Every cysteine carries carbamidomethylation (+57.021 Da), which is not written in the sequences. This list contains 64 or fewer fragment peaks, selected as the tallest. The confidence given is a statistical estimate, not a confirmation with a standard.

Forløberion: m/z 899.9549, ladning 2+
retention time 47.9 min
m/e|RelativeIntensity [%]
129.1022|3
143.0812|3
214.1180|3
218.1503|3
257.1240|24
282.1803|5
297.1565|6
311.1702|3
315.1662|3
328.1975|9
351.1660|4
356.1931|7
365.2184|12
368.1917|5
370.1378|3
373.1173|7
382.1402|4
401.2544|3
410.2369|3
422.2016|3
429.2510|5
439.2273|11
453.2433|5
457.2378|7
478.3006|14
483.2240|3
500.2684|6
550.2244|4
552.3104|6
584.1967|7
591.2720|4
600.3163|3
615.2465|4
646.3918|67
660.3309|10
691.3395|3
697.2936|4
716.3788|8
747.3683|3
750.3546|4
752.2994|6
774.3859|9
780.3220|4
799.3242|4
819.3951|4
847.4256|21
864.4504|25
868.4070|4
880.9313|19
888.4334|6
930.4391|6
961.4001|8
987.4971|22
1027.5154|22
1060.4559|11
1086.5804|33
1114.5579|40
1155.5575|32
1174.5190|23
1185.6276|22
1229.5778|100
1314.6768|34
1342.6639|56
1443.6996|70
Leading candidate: AANVTIDSYW(diox)PALFAK [90%]
Formula: C84H123N19O25 | Calculated mass: 1797.8938 Da | Precursor mass error: +0.8 ppm | Explained intensity: 62% | Backbone bonds with an ion: 12 of 15 | Protein: 60S acidic ribosomal protein P1 (PPAR00522_LOCUS18494, A0A7S0VDF7) | Neutral mass: 1797.895 Da | Order not shown by the fragments: P11-A12, A15-K16
Fragment assignments: 1229.5778 y10; 1443.6996 y12; 646.3918 y6; 1342.6639 y11; 1114.5579 y9; 864.4504 y7; 257.1240 b3; 1027.5154 y8; 847.4256 y7-NH3; 478.3006 y4; 365.2184 y3; 439.2273 b5-H2O; 328.1975 a4; 584.1967 int. DSYW(diox); 457.2378 b5; 356.1931 b4; 552.3104 b6-H2O; 297.1565 int. NVT-H2O; 429.2510 int. PALF; 282.1803 int. PAL; 382.1402 int. YW(diox); 550.2244 int. YW(diox)PA; 315.1662 int. NVT; 143.0812 b2; 129.1022 y1-H2O; 218.1503 y2; 214.1180 int. NV

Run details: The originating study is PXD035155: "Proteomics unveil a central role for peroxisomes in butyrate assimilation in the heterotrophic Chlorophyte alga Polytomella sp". Sample origin: Polytomella sp. SAG 198.80. Recorded for this sample: strain: SAG 198.80; material: cells; medium: HBP medium with butyrate (1 gC/L); time: exponential growth phase. Protein digestion was performed with trypsin. Note that the instrument was Q Exactive HF.